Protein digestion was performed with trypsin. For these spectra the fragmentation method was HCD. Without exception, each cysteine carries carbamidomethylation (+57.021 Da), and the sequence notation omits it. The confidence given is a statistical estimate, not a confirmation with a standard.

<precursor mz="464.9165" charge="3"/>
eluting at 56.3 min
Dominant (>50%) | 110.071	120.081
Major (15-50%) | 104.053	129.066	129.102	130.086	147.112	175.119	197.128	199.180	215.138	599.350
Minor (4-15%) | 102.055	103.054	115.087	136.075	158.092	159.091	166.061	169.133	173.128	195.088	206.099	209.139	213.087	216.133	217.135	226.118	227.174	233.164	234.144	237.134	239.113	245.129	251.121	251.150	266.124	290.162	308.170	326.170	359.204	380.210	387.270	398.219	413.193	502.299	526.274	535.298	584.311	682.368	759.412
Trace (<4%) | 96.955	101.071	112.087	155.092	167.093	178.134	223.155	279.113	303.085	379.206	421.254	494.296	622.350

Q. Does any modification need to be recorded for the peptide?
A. None.

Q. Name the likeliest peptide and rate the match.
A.
* EIMFLHQFLSK 98%

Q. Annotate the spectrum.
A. 147.112 (y1 +K), 234.144 (y2 +S), 494.296 (y4 +FL), 622.350 (y5 +Q), 759.412 (y6 +H), 380.210 (y6^2), 129.102 (y1-18), 130.086 (y1-17), 216.133 (y2-18), 102.055 (a1), 215.138 (a2), 217.135 (internal-IM-28), 223.155 (internal-LH-28), 245.129 (internal-IM), 251.121 (internal-MF-28), 251.150 (internal-LH), 266.124 (internal-HQ), 279.113 (internal-MF), 379.206 (internal-LHQ), 398.219 (internal-FLH), 413.193 (internal-HQF), 526.274 (internal-FLHQ), 101.071 (imm Q), 104.053 (imm M), 110.071 (imm H), 120.081 (imm F)

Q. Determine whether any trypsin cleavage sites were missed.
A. None were missed.